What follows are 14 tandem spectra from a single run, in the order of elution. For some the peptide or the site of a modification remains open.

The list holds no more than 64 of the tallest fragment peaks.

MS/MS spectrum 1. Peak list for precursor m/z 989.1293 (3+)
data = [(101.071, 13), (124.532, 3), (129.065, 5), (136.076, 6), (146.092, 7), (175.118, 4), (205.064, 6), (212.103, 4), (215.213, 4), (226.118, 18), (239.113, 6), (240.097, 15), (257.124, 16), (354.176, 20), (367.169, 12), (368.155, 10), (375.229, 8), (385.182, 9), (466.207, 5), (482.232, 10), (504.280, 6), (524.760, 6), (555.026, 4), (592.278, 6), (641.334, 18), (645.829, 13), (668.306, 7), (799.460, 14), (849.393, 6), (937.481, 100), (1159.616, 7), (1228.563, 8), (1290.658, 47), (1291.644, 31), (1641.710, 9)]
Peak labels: 175.118 y1, 375.229 y3, 504.280 y4, 641.334 y5, 937.481 y8, 1290.658 y11, 645.829 y11²⁺, 257.124 b2, 385.182 b3, 482.232 b4, 524.760 y9-NH3²⁺, 239.113 b2-H2O, 240.097 b2-NH3, 367.169 b3-H2O, 368.155 b3-NH3, 592.278 b5-H2O, 101.071 a1, 205.064 internal-GM(+15.99), 226.118 internal-QP, 354.176 internal-QQP, 136.076 Y immonium
Suggested sequence: QQQPQQQWQGM(+15.99)YQPQQPAQHESIR (confidence 0.80); else QQQPQQQW(+15.99)QGMYQPQQPAQHESIR (confidence 0.10)
Measured neutral mass: 2964.366 Da

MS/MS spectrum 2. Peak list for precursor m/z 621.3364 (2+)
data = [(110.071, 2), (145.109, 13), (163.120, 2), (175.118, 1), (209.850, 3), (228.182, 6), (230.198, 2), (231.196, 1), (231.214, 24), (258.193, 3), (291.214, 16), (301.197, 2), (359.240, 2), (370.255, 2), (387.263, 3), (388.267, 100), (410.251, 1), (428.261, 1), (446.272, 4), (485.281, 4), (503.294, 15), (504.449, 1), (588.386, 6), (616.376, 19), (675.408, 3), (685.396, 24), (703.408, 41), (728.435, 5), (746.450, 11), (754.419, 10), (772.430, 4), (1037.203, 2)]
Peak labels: 291.214 y1, 388.267 y2, 258.193 b1, 359.240 b2, 446.272 b3, 503.294 b4, 616.376 b5, 703.408 b6, 370.255 y2-H2O, 428.261 b3-H2O, 485.281 b4-H2O, 685.396 b6-H2O, 230.198 a1, 588.386 a5, 145.109 tag ion
Suggested sequence: (+144.10)-LTSGLSC(+45.99)PK(+144.10) with an M+2 precursor (confidence 0.90)
Bonds covered: 8 of 8; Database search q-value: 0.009; Measured neutral mass: 1240.658 Da (M+2 peak)

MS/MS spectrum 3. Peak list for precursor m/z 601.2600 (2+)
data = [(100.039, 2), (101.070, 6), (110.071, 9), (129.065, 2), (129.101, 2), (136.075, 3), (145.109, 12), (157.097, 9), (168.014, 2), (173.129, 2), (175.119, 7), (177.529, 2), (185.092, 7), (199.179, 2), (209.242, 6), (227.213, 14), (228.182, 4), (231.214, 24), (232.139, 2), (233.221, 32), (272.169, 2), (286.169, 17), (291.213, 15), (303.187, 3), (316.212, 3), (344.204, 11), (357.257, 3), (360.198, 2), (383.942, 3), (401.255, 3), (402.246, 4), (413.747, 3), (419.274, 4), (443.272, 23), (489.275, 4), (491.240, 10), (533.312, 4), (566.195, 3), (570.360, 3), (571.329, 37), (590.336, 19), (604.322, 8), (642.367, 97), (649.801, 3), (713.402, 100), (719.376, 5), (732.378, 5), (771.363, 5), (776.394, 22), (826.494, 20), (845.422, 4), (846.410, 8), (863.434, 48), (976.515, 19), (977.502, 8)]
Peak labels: 168.014 y1, 232.139 b1, 360.198 b2, 491.240 b3, 604.322 b4, 732.378 b5, 101.070 Q immonium, 145.109 tag ion
Suggested sequence: (+144.10)-SQMLQQSSC(+45.99) (confidence 0.65)
Measured neutral mass: 1200.505 Da

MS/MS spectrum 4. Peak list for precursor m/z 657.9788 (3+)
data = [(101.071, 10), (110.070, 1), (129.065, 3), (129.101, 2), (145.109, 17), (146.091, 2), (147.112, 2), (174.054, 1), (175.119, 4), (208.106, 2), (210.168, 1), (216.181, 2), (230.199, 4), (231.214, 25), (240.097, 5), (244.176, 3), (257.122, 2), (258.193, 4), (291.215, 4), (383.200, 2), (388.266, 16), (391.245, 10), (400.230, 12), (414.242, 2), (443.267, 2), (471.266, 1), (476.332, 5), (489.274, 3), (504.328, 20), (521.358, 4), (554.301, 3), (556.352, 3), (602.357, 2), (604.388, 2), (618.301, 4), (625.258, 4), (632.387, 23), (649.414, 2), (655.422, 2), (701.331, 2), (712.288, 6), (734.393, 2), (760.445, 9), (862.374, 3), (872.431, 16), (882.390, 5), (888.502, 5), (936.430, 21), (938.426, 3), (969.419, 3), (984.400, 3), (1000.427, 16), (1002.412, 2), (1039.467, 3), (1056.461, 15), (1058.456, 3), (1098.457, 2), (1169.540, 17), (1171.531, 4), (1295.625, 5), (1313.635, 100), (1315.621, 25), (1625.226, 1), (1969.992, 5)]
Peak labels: 175.119 y1, 400.230 y3, 618.301 y5, 244.176 b1, 391.245 b2, 504.328 b3, 632.387 b4, 760.445 b5, 888.502 b6, 383.200 y3-NH3, 554.301 y5-CH4SO, 216.181 a1, 476.332 a3, 604.388 a4, 101.071 Q immonium, 145.109 tag ion
Suggested sequence: (+144.10)-VFLQQQC(+45.99)SPMAM(+15.99)PQR with an M+2 precursor (confidence 0.95); else (+144.10)-VFLQQQC(+45.99)SPM(+15.99)AMPQR with an M+2 precursor (confidence 0.05)
Bonds covered: 9 of 14; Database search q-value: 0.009; Measured neutral mass: 1970.915 Da (M+2 peak)

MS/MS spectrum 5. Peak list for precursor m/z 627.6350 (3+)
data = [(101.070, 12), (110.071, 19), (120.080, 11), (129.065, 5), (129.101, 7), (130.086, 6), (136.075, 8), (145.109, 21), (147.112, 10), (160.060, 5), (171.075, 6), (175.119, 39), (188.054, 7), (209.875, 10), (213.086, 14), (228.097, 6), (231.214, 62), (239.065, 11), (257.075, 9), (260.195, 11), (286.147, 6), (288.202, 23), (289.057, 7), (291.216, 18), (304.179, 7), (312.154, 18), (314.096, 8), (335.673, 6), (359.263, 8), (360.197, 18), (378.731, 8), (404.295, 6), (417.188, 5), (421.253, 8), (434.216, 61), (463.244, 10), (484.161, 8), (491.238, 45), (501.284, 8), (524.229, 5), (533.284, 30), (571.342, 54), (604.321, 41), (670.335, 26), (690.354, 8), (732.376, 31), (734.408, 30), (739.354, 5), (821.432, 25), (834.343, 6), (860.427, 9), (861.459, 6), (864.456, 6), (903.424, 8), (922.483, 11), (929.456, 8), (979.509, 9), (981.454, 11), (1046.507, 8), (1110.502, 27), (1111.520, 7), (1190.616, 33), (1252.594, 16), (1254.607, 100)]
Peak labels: 175.119 y1, 434.216 y3, 533.284 y4, 670.335 y5, 335.673 y5²⁺, 360.197 b2, 491.238 b3, 604.321 b4, 732.376 b5, 860.427 b6, 286.147 y2-NH3, 417.188 y3-NH3, 929.456 b7-H2O, 463.244 a3, 101.070 Q immonium, 110.071 H immonium, 145.109 tag ion
Suggested sequence: (+144.10)-SQMLQQSIC(+45.99)HVMQR with an M+2 precursor (confidence 0.99)
Bonds covered: 9 of 13; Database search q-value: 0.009; Measured neutral mass: 1879.883 Da (M+2 peak)

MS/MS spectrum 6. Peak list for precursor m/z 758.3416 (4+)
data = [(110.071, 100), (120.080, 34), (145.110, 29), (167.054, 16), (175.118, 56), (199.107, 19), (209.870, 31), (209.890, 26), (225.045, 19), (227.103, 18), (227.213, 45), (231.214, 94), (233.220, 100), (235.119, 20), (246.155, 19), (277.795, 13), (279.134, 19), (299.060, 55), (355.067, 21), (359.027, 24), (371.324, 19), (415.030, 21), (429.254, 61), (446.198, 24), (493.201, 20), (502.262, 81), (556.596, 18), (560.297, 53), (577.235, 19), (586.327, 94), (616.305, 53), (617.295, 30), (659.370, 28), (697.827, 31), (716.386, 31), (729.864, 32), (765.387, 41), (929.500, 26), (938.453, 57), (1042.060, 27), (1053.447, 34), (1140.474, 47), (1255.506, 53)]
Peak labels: 175.118 y1, 502.262 y4, 617.295 y5, 1053.447 y9, 1140.474 y10, 1255.506 y11, 429.254 b4, 560.297 b5, 659.370 b6, 716.386 b7, 697.827 b12²⁺, 110.071 H immonium, 120.080 F immonium, 145.110 tag ion
Suggested sequence: (+144.10)-AAAAMVGHPEWEFPHDSGTYN(+0.98)DTPER (confidence 0.85)
Bonds covered: 11 of 25; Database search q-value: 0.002; Measured neutral mass: 3029.337 Da

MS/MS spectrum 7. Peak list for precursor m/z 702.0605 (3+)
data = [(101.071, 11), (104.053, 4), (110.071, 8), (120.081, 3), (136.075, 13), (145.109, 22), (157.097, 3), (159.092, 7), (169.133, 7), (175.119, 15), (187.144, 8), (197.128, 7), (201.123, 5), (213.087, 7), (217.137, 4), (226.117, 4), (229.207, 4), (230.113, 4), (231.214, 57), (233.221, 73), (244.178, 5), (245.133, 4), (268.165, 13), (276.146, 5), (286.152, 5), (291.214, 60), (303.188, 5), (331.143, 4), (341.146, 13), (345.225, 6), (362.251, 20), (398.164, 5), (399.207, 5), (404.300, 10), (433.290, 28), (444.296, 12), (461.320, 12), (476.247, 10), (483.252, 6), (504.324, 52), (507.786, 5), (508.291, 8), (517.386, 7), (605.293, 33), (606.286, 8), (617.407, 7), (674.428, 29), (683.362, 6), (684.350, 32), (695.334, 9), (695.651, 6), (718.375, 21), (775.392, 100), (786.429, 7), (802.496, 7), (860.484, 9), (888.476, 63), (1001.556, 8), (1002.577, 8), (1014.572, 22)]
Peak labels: 291.214 y1, 362.251 y2, 433.290 y3, 504.324 y4, 617.407 y5, 674.428 y6, 802.496 y7, 1014.572 y9, 507.786 y9²⁺, 476.247 b3, 605.293 b4, 718.375 b5, 775.392 b6, 888.476 b7, 1001.556 b8, 345.225 y2-NH3, 860.484 a7, 201.123 internal-LS, 213.087 internal-PD, 341.146 internal-PDQ, 398.164 internal-PDQG, 101.071 Q immonium, 145.109 tag ion, 508.291 y9²⁺+i
Suggested sequence: (+144.10)-TTEELGLLSPDQGIAAAK(+144.10) with an M+2 precursor (confidence 0.99)
Bonds covered: 14 of 17; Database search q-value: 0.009; Measured neutral mass: 2103.160 Da (M+2 peak)

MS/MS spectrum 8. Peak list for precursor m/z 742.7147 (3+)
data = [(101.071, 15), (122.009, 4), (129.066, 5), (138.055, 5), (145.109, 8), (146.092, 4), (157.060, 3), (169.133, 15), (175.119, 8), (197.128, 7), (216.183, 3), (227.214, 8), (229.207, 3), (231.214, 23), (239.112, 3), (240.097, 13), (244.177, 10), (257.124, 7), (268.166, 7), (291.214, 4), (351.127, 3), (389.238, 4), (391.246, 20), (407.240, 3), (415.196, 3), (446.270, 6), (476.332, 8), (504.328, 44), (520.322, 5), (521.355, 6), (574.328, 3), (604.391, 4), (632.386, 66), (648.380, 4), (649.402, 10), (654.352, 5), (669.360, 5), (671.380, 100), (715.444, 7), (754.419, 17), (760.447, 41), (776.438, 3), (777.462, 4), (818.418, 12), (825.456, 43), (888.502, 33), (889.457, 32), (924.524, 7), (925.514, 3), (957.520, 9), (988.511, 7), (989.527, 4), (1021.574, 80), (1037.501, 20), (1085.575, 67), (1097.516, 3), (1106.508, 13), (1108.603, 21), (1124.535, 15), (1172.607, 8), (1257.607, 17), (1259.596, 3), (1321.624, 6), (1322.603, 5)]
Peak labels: 175.119 y1, 446.270 y4, 574.328 y5, 671.380 y6, 818.418 y7, 889.457 y8, 988.511 y9, 1085.575 y10, 1172.607 y11, 1321.624 y12, 654.352 y6-NH3, 754.419 y7-CH4SO, 825.456 y8-CH4SO, 924.524 y9-CH4SO, 1021.574 y10-CH4SO, 1108.603 y11-CH4SO, 1257.607 y12-CH4SO, 268.166 internal-PVA, 101.071 Q immonium, 145.109 tag ion
Suggested sequence: (+144.10)-LFLQQQC(+45.99)SPVAM(+15.99)PQSLAR with an M+3 precursor (confidence 0.99)
Bonds covered: 10 of 17; Measured neutral mass: 2225.122 Da (M+3 peak)

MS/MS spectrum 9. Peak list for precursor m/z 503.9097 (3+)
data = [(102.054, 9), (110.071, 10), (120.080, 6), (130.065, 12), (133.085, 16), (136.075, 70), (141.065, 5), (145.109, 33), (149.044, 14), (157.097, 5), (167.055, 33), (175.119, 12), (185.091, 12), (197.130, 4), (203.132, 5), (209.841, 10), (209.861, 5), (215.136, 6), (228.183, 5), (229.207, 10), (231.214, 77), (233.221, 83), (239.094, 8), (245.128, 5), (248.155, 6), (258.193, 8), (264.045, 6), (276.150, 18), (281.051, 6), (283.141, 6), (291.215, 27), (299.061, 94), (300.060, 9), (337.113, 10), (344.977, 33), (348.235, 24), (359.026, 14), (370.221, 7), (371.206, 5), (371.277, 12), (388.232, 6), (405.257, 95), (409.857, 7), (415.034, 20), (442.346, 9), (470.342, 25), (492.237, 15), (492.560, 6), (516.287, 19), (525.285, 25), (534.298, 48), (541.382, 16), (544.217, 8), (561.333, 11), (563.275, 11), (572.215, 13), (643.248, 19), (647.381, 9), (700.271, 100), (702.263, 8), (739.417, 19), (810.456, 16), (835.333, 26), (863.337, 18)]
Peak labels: 291.215 y1, 348.235 y2, 405.257 y3, 203.132 y3²⁺, 534.298 y4, 647.381 y5, 810.456 y6, 276.150 b1, 572.215 b3, 643.248 b4, 700.271 b5, 863.337 b6, 388.232 y3-NH3, 516.287 y4-H2O, 248.155 a1, 544.217 a3, 102.054 E immonium, 120.080 F immonium, 136.075 Y immonium, 145.109 tag ion
Suggested sequence: (+144.10)-MFC(+45.99)AGYLEGGK(+144.10) (confidence 0.99)
Bonds covered: 9 of 10; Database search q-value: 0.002; Measured neutral mass: 1508.707 Da; Cleavage: one end was not made by the enzyme

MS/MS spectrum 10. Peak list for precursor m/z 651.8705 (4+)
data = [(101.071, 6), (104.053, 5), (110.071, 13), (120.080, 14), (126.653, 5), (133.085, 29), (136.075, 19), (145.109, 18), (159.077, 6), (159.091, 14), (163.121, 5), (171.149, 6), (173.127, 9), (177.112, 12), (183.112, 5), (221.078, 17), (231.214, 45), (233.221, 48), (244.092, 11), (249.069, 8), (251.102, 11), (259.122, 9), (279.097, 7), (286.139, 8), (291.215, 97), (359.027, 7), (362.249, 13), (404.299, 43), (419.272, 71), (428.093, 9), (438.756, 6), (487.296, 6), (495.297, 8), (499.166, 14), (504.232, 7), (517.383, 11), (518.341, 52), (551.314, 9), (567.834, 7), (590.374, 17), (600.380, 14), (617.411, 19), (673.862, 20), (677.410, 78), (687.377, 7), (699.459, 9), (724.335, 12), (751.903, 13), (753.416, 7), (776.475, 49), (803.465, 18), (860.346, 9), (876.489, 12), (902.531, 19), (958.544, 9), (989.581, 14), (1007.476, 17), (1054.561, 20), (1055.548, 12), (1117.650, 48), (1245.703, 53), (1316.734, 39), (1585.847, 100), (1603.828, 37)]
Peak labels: 291.215 y1, 362.249 y2, 419.272 y3, 518.341 y4, 617.411 y5, 803.465 y7, 902.531 y8, 876.489 b6, 438.756 b6²⁺, 989.581 b7, 495.297 b7²⁺, 1117.650 b8, 1245.703 b9, 1316.734 b10, 687.377 b11²⁺, 751.903 b12²⁺, 1603.828 b13, 600.380 y5-NH3, 1585.847 b13-H2O, 159.077 internal-TG, 286.139 internal-VN(+0.98)A, 101.071 Q immonium, 145.109 tag ion
Suggested sequence: (+144.10)-DK(+144.10)TGSVLQQAGETVVN(+0.98)AVVGAK(+144.10) (confidence 0.90)
Bonds covered: 15 of 21; Measured neutral mass: 2603.453 Da

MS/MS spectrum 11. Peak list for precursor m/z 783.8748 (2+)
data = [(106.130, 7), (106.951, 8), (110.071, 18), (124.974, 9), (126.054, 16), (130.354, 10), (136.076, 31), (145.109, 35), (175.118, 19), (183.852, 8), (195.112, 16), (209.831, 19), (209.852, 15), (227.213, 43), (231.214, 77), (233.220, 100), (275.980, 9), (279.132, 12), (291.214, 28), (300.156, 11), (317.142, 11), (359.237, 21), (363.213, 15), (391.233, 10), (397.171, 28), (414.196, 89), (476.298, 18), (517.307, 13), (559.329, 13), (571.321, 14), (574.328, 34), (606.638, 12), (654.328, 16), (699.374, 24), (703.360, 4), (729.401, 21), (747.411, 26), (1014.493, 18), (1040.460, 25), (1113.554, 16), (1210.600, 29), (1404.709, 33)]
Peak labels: 317.142 y3, 414.196 y4, 359.237 b2, 517.307 b4, 574.328 b5, 1040.460 b9, 397.171 y4-NH3, 136.076 Y immonium, 145.109 tag ion
Suggested sequence: (+144.10)-TITGGPYC(+45.99)GLPPSN (confidence 0.85)
Bonds covered: 6 of 13; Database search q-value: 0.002; Measured neutral mass: 1565.735 Da; Cleavage: one end was not made by the enzyme

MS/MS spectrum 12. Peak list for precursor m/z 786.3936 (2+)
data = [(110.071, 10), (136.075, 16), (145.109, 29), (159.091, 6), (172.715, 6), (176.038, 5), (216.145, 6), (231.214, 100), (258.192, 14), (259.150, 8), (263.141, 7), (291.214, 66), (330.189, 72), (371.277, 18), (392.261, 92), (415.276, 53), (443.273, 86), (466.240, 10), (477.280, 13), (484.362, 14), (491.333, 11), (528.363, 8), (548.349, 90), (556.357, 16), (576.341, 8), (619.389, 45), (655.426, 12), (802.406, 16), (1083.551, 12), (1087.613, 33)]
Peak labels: 291.214 y1, 392.261 y2, 491.333 y3, 548.349 y4, 619.389 y5, 216.145 b1, 330.189 b2, 443.273 b3, 802.406 b6, 415.276 a3, 145.109 tag ion
Suggested sequence: (+144.10)-ANIPC(+45.99)LC(+45.99)AGVTK(+144.10) with an M+2 precursor (confidence 0.90)
Bonds covered: 9 of 11; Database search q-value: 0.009; Measured neutral mass: 1570.773 Da (M+2 peak)

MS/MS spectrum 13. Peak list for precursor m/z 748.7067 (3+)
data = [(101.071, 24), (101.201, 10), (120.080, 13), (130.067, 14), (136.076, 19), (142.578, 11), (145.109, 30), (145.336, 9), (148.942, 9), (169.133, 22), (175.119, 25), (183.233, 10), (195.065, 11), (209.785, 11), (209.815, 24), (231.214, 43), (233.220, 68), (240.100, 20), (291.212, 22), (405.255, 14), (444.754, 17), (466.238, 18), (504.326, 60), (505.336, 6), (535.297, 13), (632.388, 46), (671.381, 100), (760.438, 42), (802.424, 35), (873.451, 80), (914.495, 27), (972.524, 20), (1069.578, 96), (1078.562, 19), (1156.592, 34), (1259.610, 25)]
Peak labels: 175.119 y1, 671.381 y6, 802.424 y7, 873.451 y8, 504.326 b3, 632.388 b4, 760.438 b5, 101.071 Q immonium, 120.080 F immonium, 145.109 tag ion
Suggested sequence: (+144.10)-VFLQQQC(+45.99)SPM(+15.99)AMPQSLAR with an M+3 precursor (confidence 0.85)
Bonds covered: 7 of 17; Measured neutral mass: 2243.098 Da (M+3 peak)

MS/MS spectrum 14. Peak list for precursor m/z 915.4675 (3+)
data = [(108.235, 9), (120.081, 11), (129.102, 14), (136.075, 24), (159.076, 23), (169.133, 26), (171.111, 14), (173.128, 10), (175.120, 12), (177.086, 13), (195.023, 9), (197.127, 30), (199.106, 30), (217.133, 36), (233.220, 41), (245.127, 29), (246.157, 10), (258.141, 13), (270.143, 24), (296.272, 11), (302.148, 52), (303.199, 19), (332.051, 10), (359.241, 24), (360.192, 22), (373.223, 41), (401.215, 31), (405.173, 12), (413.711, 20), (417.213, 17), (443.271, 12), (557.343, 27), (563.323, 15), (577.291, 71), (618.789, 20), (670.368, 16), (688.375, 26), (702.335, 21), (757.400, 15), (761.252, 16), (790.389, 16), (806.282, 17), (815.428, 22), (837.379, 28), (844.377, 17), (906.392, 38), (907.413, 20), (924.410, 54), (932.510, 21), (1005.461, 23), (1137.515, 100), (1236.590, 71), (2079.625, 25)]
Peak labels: 177.086 y2, 577.291 y6, 246.157 b1, 359.241 b2, 557.343 b4, 688.375 b5, 837.379 b6, 924.410 b7, 1137.515 b9, 1236.590 b10, 159.076 y2-H2O, 258.141 y3-H2O, 670.368 b5-H2O, 906.392 b7-H2O, 1005.461 b8-H2O, 169.133 internal-VP-CO, 171.111 internal-PT-CO, 197.127 internal-VP, 199.106 internal-PT, 217.133 internal-PF-CO, 245.127 internal-PF, 302.148 internal-PFG, 360.192 internal-PVY, 401.215 internal-VPFG, 417.213 internal-PVYG, 120.081 F immonium, 136.075 Y immonium
Suggested sequence: (+144.10)-TLPTMC(+45.99)SVNVPVYGTTTIVPFGVGT (confidence 0.90)
Bonds covered: 10 of 24; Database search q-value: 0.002; Measured neutral mass: 2743.381 Da; Cleavage: one end was not made by the enzyme

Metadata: Organisms in this study: Triticum aestivum and Triticum turgidum subsp. durum. Amylase/trypsin inhibitors (ATIs) were silenced in common wheat (Bobwhite, by RNAi) and durum wheat (Svevo, by CRISPR-Cas9 editing), and controls and silenced lines were compared by several LC-MS/MS quantitation approaches. In this iTRAQ dataset each durum or common wheat repetition combined the control cultivar (two channels) and one silenced line (two channels) in a 4-plex, fractionated into 12 high-pH fractions. Flour extracted with 50% 1-propanol/Tris/DTT (total extractable protein), acetone precipitation, trypsin digestion, iTRAQ 4-plex labelling, high-pH RP fractionation into 12 fractions, nanoLC on PepMap C18 with Q Exactive HF DDA. Conditions of this sample: material: wholemeal flour (grain); extract: total extractable protein (50% 1-propanol, Tris-HCl, DTT), tryptic peptides; itraq mix: control cultivar (114, 116) and ATI-silenced line (115, 117). Cleavage enzyme: trypsin. Run on Q Exactive HF.